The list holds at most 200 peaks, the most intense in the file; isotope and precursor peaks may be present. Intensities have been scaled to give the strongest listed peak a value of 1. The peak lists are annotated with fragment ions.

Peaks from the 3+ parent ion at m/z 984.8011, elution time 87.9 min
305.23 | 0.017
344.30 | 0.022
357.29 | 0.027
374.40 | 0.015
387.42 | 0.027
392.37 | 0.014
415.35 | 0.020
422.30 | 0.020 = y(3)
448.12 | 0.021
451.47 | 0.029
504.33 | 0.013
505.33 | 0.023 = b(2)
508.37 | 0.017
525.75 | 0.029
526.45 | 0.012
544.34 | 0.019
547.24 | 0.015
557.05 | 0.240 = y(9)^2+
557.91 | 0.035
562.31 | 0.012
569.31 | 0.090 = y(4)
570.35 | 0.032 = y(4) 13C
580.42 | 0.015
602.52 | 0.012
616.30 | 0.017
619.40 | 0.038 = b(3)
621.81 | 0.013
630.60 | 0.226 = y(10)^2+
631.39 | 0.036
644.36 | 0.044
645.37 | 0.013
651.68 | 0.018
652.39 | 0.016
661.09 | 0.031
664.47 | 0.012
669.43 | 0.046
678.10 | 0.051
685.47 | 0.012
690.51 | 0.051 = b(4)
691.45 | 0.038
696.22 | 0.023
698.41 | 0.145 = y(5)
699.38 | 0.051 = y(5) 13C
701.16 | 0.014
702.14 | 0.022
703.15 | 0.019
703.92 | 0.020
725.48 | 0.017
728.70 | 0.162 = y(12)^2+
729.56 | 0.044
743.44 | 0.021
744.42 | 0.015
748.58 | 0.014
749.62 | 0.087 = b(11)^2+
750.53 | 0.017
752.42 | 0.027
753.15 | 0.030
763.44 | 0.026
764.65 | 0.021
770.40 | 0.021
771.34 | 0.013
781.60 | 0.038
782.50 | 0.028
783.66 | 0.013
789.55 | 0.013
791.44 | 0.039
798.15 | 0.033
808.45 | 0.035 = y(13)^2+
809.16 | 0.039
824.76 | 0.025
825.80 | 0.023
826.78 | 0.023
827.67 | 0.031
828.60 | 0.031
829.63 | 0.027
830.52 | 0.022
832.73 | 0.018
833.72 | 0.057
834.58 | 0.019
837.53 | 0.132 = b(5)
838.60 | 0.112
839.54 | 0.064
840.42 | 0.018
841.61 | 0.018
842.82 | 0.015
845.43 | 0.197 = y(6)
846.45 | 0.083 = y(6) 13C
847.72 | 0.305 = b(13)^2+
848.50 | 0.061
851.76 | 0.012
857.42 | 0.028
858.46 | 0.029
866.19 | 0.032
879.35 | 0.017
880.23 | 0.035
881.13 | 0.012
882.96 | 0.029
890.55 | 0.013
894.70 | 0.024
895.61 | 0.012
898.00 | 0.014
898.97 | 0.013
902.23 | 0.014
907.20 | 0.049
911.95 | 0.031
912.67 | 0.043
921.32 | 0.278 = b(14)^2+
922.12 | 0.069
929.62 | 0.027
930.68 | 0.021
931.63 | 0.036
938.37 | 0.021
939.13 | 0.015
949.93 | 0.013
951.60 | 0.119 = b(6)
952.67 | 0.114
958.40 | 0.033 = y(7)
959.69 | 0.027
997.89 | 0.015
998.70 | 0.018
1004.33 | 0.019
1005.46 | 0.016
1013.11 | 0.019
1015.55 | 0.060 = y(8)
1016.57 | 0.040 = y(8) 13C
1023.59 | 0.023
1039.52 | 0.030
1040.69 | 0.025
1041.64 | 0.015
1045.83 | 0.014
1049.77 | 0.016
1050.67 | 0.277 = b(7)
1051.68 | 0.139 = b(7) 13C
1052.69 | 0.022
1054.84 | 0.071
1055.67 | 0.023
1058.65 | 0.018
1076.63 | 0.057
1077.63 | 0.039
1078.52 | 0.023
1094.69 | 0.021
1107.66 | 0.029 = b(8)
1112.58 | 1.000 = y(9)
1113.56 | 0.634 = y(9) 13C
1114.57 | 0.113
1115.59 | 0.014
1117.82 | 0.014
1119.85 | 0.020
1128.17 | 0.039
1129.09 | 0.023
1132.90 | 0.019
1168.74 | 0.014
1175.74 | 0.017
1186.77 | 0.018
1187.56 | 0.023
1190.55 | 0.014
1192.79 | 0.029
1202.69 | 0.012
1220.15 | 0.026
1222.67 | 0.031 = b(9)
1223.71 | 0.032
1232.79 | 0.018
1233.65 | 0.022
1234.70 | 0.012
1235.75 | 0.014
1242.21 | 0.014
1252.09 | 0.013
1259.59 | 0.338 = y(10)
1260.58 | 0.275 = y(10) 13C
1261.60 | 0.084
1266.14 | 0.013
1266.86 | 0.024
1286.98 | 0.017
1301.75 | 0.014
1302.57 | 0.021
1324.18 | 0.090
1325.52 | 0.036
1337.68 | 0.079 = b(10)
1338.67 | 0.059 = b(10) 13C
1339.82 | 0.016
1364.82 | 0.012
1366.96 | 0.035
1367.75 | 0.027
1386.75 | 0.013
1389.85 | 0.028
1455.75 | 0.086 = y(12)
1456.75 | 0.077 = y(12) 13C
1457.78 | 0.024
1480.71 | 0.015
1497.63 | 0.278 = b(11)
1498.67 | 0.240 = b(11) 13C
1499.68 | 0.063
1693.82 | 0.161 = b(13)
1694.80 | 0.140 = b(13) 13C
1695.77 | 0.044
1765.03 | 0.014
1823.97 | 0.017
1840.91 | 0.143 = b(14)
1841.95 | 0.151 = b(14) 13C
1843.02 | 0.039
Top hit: [+304.2054]-SLNAFNVGDDC[+57.0215]PVFPGLFEFC[+57.0215]SR [very strong]
PTMs: an iTRAQ 8-plex tag on the N-terminus, carbamidomethylation on C11 and carbamidomethylation on C21; Formula: C125[13C]7H194N33[15N]O39S2; Precursor mass error: -2.5 ppm; Bond coverage: 18 of 22; Protein match: Histone deacetylase 3 (Hdac3, Q6P6W3)

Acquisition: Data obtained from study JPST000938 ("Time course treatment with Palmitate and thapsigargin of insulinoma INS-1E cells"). This sample is of Rattus rattus origin. Recorded for this sample: material: INS-1E insulinoma cells; strain: INS-1E. Proteolytic enzyme: trypsin. MS instrument: LTQ Orbitrap Velos | fragmentation: CID. Fragment m/z values are accurate only to about 0.5.